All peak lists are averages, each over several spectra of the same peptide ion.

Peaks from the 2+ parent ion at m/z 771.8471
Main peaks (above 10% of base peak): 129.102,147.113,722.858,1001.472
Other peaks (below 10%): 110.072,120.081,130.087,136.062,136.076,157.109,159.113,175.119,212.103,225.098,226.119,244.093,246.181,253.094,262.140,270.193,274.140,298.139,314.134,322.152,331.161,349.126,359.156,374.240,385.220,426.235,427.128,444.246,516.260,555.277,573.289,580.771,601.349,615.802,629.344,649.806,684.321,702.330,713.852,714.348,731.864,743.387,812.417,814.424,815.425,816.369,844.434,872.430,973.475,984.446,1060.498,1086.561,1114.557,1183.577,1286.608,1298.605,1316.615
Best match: RLDMLNEELS[Phospho]DK (confidence 0.99)
Mods: phosphorylation on S10
Elemental formula: C60H104N17O26PS
Share of listed intensity explained: 68%
Protein's organism: Escherichia coli
Order not fixed by the main ion series: R1-L2
Ion assignments:
* 129.10 = y1-H2O+
* 130.09 = y1-NH3+
* 147.11 = y1+
* 244.09 = internal NE
* 262.14 = y2+
* 270.19 = b2+
* 331.16 = y3-H3PO4+
* 385.22 = b3+
* 444.25 = y4-H3PO4+
* 516.26 = b4+
* 573.29 = y5-H3PO4+
* 601.35 = a5+
* 629.34 = b5+
* 649.81 = b11-H3PO4++
* 702.33 = y6-H3PO4+
* 722.86 = precursor-H3PO4++
* 743.39 = b6+
* 816.37 = y7-H3PO4+
* 844.43 = a7+
* 872.43 = b7+
* 973.48 = a8+
* 984.45 = b8-NH3+
* 1001.47 = b8+
* 1060.50 = y9-H3PO4+
* 1086.56 = a9+
* 1114.56 = b9+
* 1183.58 = b10-H3PO4+
* 1298.61 = b11-H3PO4+

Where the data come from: organism=Escherichia coli. Fragmentation | HCD.